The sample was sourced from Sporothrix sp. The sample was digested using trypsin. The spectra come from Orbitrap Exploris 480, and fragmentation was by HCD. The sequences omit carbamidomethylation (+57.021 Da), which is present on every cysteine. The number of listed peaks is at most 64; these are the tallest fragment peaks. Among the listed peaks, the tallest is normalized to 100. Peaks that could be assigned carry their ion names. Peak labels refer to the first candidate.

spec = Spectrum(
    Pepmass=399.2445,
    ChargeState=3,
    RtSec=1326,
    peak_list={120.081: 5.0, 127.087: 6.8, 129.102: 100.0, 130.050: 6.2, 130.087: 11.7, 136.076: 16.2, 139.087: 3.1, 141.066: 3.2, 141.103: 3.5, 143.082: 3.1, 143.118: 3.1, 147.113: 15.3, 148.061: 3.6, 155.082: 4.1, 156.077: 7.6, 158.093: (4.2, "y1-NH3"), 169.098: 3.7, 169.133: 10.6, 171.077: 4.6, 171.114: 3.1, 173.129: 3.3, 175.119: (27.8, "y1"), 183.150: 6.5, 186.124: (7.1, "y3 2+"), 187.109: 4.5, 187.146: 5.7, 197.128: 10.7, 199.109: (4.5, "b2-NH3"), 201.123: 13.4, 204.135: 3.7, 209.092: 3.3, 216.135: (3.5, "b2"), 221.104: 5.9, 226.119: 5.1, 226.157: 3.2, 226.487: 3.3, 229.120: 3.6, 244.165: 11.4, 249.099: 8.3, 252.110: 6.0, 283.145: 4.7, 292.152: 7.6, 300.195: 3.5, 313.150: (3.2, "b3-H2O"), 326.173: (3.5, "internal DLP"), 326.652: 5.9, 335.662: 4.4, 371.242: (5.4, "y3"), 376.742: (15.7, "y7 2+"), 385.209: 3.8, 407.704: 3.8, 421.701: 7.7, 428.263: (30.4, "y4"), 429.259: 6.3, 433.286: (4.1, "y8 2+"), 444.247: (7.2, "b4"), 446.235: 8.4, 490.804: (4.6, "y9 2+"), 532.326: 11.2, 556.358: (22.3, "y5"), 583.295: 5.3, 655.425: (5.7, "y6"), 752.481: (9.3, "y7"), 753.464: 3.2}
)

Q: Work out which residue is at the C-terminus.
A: Arginine, R.

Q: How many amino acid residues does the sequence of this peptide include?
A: Peptide length = 11 residues.

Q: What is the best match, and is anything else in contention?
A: SKDLPVKGPVR
Confidence: secure, 99%